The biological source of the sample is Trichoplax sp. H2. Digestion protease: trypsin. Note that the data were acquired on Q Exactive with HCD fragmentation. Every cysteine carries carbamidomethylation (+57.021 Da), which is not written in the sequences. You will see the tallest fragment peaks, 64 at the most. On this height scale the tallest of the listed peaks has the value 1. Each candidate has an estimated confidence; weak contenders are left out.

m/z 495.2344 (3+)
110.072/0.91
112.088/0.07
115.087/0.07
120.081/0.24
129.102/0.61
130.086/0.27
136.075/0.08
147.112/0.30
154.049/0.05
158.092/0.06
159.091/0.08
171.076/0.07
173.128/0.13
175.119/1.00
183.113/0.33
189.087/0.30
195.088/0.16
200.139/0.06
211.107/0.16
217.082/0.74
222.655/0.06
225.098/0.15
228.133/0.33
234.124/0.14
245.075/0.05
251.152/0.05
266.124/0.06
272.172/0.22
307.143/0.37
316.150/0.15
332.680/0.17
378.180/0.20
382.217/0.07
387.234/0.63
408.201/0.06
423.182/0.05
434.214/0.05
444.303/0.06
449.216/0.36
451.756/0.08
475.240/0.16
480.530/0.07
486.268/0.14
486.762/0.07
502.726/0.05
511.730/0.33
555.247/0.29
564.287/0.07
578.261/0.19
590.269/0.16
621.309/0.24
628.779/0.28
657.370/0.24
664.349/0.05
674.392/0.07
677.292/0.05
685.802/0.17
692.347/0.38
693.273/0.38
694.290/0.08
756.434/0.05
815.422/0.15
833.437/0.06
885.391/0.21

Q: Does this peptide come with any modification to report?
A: Negative.

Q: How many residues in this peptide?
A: Residue count: 12.

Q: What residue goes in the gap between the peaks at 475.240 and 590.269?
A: The difference is 115.029, which corresponds to aspartate (D), residue mass 115.027.

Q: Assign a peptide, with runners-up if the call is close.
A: LNFSHGTHDYHR (99%)

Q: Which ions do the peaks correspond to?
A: y1 175.119, imm. H 110.072, b2 228.133, y8^2+ 511.730, y9^2+ 555.247, y10^2+ 628.779, imm. F 120.081, y7 885.391, y11^2+ 685.802, y3 475.240, b2-NH3 211.107, y4 590.269, imm. Y 136.075, imm. R-NH3 112.088, y1-NH3 158.092, a2 200.139, y11-NH3^2+ 677.292, y8-H2O^2+ 502.726

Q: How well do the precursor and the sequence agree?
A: The error is +4.1 ppm, given a calculated m/z of 495.2324.

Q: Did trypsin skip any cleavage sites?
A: No site was missed.

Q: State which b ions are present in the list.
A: b2.

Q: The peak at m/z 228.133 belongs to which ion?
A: Ion: b2. m/z: 228.133. Corresponds to the first 2 residues (LN), charge 1+.